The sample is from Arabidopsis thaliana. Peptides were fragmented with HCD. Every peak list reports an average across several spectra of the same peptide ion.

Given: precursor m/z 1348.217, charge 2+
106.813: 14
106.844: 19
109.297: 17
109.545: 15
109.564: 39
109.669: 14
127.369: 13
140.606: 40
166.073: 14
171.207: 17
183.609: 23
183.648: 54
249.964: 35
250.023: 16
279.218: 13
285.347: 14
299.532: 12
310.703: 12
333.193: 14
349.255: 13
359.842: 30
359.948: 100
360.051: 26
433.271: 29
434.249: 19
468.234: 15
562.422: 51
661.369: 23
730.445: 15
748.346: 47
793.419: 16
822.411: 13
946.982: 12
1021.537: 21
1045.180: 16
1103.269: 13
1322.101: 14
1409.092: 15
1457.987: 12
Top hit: (itraq8)-QVQ(deam)C(cam)ISFIAYK(itraq8)PPSFTEA
Confidence: tentative
Close rivals: (itraq8)-Q(deam)VQC(cam)ISFIAYK(itraq8)PPSFTEA - speculative
The doubt is over which residue is modified.
Peak annotations (first sequence):
433.271 → b1
661.369 → b3
748.346 → y7
1021.537 → b6